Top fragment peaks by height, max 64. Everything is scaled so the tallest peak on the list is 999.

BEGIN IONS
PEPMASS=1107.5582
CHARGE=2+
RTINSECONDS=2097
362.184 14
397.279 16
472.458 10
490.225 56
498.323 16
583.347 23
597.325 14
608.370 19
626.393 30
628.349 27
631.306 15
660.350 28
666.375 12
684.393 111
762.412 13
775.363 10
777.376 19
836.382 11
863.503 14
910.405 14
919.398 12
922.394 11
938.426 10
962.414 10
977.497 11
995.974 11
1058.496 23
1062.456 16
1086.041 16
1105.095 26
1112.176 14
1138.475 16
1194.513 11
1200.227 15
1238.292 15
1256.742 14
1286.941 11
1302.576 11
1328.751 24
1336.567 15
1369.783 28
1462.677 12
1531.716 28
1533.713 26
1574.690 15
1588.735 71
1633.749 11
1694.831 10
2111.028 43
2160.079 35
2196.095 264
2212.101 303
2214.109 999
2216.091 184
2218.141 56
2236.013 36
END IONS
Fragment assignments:
ion	m/z
p	2214.11
y14	1588.74
y4	490.23
b6	626.39
b6-H2O	608.37
y15-H2O^2	836.38
y7	775.36
Match: ILLQGTPVAQM[+57.0215]TEDAVDAER
Probability: 25%
Also possible: ILLQGTPVAQMTE[+57.0215]DAVDAER (confidence 5%); something unlisted (confidence 70%)

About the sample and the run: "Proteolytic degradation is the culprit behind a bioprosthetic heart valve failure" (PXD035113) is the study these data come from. The sample was obtained from Homo sapiens. Digestion enzyme: trypsin. Measurements were performed with maXis as the instrument.